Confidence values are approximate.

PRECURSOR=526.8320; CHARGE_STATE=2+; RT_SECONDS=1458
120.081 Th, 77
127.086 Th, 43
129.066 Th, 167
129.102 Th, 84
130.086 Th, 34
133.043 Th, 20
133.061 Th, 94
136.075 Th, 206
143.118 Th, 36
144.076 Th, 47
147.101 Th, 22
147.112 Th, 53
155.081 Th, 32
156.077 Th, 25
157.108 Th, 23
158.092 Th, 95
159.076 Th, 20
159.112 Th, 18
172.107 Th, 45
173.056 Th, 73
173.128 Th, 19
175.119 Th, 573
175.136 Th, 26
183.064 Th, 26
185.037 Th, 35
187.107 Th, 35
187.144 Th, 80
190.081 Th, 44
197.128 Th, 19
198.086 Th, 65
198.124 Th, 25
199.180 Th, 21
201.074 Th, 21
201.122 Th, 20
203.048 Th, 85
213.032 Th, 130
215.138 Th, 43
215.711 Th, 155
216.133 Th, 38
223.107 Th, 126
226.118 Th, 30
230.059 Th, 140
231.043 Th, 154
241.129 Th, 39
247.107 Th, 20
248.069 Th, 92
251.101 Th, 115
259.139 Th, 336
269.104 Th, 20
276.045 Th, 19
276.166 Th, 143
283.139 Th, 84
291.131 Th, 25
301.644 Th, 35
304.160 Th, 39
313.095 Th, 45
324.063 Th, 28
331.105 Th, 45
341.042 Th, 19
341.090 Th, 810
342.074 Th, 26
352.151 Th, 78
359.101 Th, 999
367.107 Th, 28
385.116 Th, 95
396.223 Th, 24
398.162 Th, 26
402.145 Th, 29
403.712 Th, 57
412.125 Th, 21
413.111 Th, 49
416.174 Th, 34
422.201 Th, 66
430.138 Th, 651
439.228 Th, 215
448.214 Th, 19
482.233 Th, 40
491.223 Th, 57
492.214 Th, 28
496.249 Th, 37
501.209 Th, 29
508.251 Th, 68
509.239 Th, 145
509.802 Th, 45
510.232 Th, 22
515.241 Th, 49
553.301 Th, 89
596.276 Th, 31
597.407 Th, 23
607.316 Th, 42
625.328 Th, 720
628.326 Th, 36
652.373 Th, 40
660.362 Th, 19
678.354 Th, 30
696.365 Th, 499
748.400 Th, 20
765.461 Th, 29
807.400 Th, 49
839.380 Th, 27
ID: RIE(cam)PVLIR [40%]; alternatively anything else [60%]
Ion assignments:
175.119 → y1
439.228 → b3-NH3
158.092 → y1-NH3
553.301 → b4
652.373 → b5
765.461 → b6
157.108 → y1-H2O
597.407 → y5

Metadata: The sample was prepared from Mus musculus. The study compares the proteome of small extracellular vesicles isolated from orthotopic prostate tumours in nude mice with those from normal prostate tissue, to find metabolic changes linked to prostate cancer. Tumours came from implanted luciferase-labelled prostate cancer cells, and tissues were harvested after four weeks. Recorded for this sample: material: prostate tissue small extracellular vesicles; extract: ultracentrifugation with iodixanol density cushion. Digestion was done with trypsin. Mass spectrometer: Q Exactive HF. Fragmentation method: HCD.